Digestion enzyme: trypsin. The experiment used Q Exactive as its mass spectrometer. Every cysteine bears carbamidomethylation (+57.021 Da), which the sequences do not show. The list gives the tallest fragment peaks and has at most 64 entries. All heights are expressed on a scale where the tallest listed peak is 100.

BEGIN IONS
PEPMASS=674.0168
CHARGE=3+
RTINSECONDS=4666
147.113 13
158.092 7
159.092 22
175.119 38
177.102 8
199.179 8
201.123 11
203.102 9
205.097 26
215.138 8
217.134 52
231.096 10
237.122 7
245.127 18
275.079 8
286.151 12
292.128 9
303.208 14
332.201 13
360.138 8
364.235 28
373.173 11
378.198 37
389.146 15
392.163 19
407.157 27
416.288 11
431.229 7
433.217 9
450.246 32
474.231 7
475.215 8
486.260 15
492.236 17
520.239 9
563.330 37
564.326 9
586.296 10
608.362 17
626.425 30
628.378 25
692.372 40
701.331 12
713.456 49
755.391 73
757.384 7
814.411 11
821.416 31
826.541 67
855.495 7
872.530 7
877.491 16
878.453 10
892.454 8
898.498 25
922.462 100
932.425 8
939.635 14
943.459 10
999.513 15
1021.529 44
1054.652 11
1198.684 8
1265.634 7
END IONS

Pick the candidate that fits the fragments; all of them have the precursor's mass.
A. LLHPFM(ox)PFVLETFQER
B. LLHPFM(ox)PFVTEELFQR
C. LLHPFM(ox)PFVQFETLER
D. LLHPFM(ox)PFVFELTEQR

The answer is B.

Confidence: confident
Ion assignments:
* 158.092 = y1-NH3
* 175.119 = y1
* 199.179 = a2
* 201.123 = int. VT
* 203.102 = int. TE-CO
* 217.134 = int. PF-CO
* 231.096 = int. TE
* 245.127 = int. PF
* 286.151 = y2-NH3
* 360.138 = int. TEE
* 364.235 = b3
* 378.198 = b6++
* 392.163 = int. PFM(ox)
* 433.217 = y3-NH3
* 450.246 = y3
* 563.330 = y4
* 692.372 = y5
* 755.391 = b6
* 821.416 = y6
* 922.462 = y7
* 999.513 = b8
* 1021.529 = y8